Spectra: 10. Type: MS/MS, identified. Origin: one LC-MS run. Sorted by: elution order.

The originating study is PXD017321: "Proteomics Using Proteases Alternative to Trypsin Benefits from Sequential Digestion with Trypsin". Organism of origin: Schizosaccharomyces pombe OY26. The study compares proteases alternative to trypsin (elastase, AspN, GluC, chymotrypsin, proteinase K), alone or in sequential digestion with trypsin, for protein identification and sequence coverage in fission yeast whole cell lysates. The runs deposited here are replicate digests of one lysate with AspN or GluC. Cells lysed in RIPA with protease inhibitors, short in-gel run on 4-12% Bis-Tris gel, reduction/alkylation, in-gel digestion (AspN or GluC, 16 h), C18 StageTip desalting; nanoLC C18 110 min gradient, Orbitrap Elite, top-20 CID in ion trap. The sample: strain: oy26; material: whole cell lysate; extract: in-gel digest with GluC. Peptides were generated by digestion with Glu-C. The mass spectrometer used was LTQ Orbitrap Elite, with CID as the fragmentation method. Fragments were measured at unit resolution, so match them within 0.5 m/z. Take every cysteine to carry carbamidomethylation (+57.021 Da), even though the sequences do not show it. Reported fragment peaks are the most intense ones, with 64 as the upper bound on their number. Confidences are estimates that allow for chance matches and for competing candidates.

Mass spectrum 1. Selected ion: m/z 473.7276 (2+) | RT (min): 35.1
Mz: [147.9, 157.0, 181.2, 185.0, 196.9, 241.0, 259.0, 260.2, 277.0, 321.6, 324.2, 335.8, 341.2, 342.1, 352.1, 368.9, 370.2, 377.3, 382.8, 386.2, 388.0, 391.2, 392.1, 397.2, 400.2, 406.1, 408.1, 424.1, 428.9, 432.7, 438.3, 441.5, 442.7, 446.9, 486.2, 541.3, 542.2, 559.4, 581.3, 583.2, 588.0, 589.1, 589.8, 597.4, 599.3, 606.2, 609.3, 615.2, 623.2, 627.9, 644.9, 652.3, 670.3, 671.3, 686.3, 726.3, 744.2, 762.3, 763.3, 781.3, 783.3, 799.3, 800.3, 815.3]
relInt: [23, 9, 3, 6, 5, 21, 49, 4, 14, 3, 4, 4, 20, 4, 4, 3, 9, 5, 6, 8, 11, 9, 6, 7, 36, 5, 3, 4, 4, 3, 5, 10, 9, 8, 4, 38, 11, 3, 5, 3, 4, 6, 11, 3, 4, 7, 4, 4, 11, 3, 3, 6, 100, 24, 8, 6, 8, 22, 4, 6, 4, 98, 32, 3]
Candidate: AIREAEEE [0.99]
Precursor mass error: +0.3 ppm | Protein's organism: Schizosaccharomyces pombe
Assigned peaks: 147.9: y1, 157.0: a2, 185.0: b2, 259.0: y2-H2O, 277.0: y2, 324.2: b3-NH3, 341.2: b3, 388.0: y3-H2O, 400.2: b7++, 406.1: y3, 541.3: b5, 542.2: b5 isotope, 606.2: y5, 652.3: b6-H2O, 670.3: b6, 671.3: b6 isotope, 744.2: y6-H2O, 762.3: y6, 763.3: y6 isotope, 781.3: b7-H2O, 799.3: b7, 800.3: b7 isotope

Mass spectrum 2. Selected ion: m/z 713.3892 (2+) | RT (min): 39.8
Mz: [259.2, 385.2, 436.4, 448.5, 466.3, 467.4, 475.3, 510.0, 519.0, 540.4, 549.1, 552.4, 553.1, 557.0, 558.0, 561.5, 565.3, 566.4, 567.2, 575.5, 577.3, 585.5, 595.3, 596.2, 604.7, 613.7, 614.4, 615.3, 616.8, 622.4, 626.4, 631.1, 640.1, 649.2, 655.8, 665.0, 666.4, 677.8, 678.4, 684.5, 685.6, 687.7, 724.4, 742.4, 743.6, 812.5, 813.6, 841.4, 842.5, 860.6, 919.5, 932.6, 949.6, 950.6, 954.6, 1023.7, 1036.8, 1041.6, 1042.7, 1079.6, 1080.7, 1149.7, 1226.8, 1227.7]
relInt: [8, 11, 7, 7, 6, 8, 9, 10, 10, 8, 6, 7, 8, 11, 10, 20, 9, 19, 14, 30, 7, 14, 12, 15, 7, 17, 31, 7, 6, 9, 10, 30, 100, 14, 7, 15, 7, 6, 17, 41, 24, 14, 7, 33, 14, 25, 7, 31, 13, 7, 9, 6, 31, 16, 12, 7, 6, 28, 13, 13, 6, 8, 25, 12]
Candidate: AKGKSIVGAHSLEE [0.99]
Precursor mass error: +1.1 ppm | Protein's organism: Schizosaccharomyces pombe
Assigned peaks: 259.2: y2-H2O, 385.2: b4, 519.0: b11++, 575.5: b12++, 585.5: b6, 614.4: y5, 615.3: y5 isotope, 640.1: b13++, 666.4: b7-H2O, 684.5: b7, 724.4: y7-H2O, 742.4: y7, 812.5: b9, 813.6: b9 isotope, 841.4: y8, 842.5: y8 isotope, 932.6: b10-NH3, 949.6: b10, 950.6: b10 isotope, 954.6: y9, 1036.8: b11, 1041.6: y10, 1042.7: y10 isotope, 1149.7: b12, 1226.8: y12, 1227.7: y12 isotope

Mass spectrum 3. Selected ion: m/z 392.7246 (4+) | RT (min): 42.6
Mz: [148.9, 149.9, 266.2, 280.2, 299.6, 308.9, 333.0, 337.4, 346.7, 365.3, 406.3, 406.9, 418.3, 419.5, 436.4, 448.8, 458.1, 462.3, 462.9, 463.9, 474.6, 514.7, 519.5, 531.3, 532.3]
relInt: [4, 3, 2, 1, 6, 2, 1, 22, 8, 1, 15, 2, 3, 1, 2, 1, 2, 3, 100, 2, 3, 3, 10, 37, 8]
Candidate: AGRNRAGQLILRNE [0.90]
Precursor mass error: -0.6 ppm | Protein's organism: Schizosaccharomyces pombe
Assigned peaks: 266.2: y4++, 406.3: b8++, 418.3: y3, 462.9: b9++, 519.5: b10++, 531.3: y4, 532.3: y4 isotope

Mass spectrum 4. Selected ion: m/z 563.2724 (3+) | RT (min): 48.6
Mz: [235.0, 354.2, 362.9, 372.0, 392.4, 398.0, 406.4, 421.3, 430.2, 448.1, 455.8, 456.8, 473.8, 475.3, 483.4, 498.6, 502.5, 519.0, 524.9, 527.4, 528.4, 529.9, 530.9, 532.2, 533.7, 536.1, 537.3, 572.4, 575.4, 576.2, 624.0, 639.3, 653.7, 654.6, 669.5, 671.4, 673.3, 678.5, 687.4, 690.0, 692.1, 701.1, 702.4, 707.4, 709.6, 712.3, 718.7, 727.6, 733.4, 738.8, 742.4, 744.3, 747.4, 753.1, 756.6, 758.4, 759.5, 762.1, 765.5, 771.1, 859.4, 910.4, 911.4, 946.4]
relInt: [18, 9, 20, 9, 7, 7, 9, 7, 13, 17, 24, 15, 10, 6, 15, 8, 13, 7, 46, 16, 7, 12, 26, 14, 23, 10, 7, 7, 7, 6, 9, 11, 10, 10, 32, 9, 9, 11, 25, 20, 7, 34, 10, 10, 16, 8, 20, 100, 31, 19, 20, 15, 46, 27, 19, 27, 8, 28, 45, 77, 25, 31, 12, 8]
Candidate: GTGVNKNASTGRYFSE [0.99]
Precursor mass error: -0.5 ppm | Protein's organism: Schizosaccharomyces pombe
Assigned peaks: 235.0: y2, 372.0: b8++, 473.8: y8++, 572.4: b12++, 671.4: b7, 687.4: y12++, 701.1: y5, 727.6: b14++, 742.4: b8, 758.4: y6, 759.5: y6 isotope, 765.5: y14++, 771.1: b15++, 859.4: y7, 946.4: y8

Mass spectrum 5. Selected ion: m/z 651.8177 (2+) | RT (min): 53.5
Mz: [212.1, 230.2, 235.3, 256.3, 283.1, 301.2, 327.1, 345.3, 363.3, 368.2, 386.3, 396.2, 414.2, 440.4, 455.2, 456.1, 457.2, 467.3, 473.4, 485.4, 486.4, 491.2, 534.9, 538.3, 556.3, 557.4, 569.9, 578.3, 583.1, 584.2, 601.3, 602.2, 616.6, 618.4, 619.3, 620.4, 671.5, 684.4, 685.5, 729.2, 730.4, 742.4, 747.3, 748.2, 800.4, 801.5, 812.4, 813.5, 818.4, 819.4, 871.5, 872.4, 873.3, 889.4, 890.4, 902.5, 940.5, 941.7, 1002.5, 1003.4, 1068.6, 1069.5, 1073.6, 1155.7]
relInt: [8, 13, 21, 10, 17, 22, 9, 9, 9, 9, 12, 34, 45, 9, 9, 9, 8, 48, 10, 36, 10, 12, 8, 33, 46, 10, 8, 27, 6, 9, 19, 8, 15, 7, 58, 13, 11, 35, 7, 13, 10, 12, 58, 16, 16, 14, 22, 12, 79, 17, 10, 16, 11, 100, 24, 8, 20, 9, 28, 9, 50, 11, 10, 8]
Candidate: SAAALAAQQQQSE [0.99]
Precursor mass error: -0.2 ppm | Protein's organism: Schizosaccharomyces pombe
Assigned peaks: 212.1: b3-H2O, 230.2: b3, 235.3: y2, 283.1: b4-H2O, 301.2: b4, 363.3: y3, 386.3: a5, 396.2: b5-H2O, 414.2: b5, 467.3: b6-H2O, 485.4: b6, 486.4: b6 isotope, 491.2: y4, 538.3: b7-H2O, 556.3: b7, 557.4: b7 isotope, 601.3: y5-H2O, 619.3: y5, 620.4: y5 isotope, 684.4: b8, 685.5: b8 isotope, 747.3: y6, 748.2: y6 isotope, 812.4: b9, 813.5: b9 isotope, 818.4: y7, 819.4: y7 isotope, 872.4: y8-NH3, 873.3: y8-NH3 isotope, 889.4: y8, 890.4: y8 isotope, 940.5: b10, 941.7: b10 isotope, 1002.5: y9, 1003.4: y9 isotope, 1068.6: b11, 1069.5: b11 isotope, 1073.6: y10, 1155.7: b12

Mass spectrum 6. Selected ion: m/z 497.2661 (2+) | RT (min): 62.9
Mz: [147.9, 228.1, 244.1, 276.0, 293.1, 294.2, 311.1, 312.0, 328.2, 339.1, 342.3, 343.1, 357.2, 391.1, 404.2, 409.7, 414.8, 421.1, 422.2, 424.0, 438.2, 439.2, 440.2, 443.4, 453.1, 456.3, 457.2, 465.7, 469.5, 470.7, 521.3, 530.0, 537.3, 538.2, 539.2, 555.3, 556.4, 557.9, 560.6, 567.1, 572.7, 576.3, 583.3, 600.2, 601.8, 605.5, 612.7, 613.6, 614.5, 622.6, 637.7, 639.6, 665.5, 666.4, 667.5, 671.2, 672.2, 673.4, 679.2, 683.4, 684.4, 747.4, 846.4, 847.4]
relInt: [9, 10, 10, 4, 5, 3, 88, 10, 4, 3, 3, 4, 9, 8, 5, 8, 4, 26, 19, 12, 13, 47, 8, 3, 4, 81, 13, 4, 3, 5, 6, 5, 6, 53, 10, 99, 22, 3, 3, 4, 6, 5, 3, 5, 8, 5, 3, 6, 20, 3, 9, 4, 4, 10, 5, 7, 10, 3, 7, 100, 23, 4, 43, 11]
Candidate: KDLVVQYE [0.99]
Precursor mass error: -0.2 ppm | Protein's organism: Schizosaccharomyces pombe
Assigned peaks: 147.9: y1, 244.1: b2, 293.1: y2-H2O, 311.1: y2, 339.1: b3-H2O, 357.2: b3, 421.1: y3-H2O, 438.2: b4-H2O, 439.2: y3, 440.2: y3 isotope, 456.3: b4, 457.2: b4 isotope, 537.3: b5-H2O, 538.2: y4, 539.2: y4 isotope, 555.3: b5, 556.4: b5 isotope, 665.5: b6-H2O, 666.4: b6-NH3, 667.5: b6-NH3 isotope, 683.4: b6, 684.4: b6 isotope, 846.4: b7

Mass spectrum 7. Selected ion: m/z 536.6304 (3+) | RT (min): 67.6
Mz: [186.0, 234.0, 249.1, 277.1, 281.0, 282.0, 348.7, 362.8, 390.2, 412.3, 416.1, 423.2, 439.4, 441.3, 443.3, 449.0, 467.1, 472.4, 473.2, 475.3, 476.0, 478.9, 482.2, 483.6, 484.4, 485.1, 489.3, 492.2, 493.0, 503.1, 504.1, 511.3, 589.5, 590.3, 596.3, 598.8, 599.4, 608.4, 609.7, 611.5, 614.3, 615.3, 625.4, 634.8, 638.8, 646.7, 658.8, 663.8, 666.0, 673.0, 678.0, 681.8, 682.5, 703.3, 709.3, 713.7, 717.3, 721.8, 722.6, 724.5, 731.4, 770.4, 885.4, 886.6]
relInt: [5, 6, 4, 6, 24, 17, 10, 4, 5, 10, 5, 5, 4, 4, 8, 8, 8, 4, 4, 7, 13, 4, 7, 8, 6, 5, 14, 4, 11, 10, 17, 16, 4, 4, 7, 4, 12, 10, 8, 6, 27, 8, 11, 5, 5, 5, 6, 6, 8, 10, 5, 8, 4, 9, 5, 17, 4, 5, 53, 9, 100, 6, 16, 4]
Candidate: GKIIVNVNGVEHTVE [0.99]
Precursor mass error: +0.9 ppm | Protein's organism: Schizosaccharomyces pombe
Assigned peaks: 362.8: b7++, 412.3: b4, 492.2: y9++, 511.3: b5, 596.3: y5-H2O, 608.4: b6-NH3, 614.3: y5, 615.3: y5 isotope, 625.4: b6, 681.8: b13++, 724.5: b7, 731.4: b14++, 770.4: y7

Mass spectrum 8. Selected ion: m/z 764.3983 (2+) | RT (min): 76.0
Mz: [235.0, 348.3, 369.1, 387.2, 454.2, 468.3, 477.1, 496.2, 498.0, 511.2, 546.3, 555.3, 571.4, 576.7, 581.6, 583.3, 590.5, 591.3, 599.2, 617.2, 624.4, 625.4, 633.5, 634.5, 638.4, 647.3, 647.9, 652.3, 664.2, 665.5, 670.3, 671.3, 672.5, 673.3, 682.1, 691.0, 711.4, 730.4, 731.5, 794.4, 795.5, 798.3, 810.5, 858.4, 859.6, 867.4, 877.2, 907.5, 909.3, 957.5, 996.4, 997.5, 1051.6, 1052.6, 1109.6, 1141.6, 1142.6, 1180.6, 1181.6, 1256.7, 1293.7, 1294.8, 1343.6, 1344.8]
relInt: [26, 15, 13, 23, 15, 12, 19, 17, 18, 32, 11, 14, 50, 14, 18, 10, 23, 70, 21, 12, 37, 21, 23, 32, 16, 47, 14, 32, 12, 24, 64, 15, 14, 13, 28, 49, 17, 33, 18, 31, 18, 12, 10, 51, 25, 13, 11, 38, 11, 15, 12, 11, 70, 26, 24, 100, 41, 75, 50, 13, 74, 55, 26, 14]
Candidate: AISDPSVKGPVEISE [0.99]
Precursor mass error: -0.5 ppm | Protein's organism: Schizosaccharomyces pombe
Assigned peaks: 235.0: y2, 348.3: y3, 387.2: b4, 477.1: y4, 571.4: y11++ or b6, 652.3: b7-H2O, 670.3: b7, 671.3: b7 isotope, 673.3: y6, 691.0: b14++, 730.4: y7, 731.5: y7 isotope, 858.4: y8, 859.6: y8 isotope, 957.5: y9, 1051.6: b11, 1052.6: b11 isotope, 1141.6: y11, 1142.6: y11 isotope, 1180.6: b12, 1181.6: b12 isotope, 1256.7: y12, 1293.7: b13, 1294.8: b13 isotope, 1343.6: y13, 1344.8: y13 isotope

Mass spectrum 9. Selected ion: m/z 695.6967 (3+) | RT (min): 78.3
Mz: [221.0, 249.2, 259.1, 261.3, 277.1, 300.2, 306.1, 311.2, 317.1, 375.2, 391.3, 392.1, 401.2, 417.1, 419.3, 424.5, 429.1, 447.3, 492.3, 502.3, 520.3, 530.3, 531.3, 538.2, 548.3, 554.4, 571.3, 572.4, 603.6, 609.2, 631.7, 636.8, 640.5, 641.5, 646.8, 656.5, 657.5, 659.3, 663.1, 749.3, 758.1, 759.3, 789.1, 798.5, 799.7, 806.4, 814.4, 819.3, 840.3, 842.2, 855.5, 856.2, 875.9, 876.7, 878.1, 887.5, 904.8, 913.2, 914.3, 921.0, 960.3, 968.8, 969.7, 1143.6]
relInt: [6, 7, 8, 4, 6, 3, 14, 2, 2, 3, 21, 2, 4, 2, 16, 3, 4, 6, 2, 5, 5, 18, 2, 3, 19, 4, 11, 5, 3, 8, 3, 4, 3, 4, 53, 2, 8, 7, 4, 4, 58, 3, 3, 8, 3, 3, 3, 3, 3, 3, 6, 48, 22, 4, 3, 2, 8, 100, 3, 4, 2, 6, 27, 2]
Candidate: SLRLTNLGQCKAGDPVNLE [0.99]
Precursor mass error: -0.1 ppm | Protein's organism: Schizosaccharomyces pombe
Assigned peaks: 261.3: y2, 375.2: y3, 492.3: b9++, 571.3: y5 or b5, 609.2: b17+++, 646.8: b18+++, 758.1: y14++ or b14++, 798.5: b7, 806.4: b15++, 814.4: y8, 855.5: b8, 856.2: b16++, 904.8: b17-NH3++, 913.2: b17++, 969.7: b18++, 1143.6: b10

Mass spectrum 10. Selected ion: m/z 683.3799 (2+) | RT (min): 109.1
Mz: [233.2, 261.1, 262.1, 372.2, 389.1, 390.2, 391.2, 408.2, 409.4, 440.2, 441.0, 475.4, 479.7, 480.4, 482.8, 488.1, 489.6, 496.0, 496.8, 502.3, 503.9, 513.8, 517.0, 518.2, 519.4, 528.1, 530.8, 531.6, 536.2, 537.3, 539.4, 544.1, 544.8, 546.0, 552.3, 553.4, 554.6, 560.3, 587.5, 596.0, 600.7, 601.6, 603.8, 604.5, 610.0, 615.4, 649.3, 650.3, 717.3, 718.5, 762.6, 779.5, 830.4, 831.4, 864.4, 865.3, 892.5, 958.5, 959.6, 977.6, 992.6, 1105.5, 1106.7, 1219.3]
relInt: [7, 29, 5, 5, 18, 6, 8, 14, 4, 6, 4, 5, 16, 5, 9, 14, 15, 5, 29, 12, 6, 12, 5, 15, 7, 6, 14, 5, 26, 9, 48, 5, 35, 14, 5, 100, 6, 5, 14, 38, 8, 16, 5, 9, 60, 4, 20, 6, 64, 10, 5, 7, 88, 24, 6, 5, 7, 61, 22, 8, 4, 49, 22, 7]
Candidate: YARNVLLQFLE [0.99]
Precursor mass error: +0.0 ppm | Protein's organism: Schizosaccharomyces pombe
Assigned peaks: 261.1: y2, 391.2: b3, 408.2: y3, 409.4: y3 isotope, 488.1: b4-NH3, 518.2: y4-H2O, 519.4: y4-H2O isotope, 536.2: y4, 537.3: y4 isotope, 553.4: b9++, 610.0: b10++, 649.3: y5, 650.3: y5 isotope, 717.3: b6, 718.5: b6 isotope, 830.4: b7, 831.4: b7 isotope, 958.5: b8, 959.6: b8 isotope, 1105.5: b9, 1106.7: b9 isotope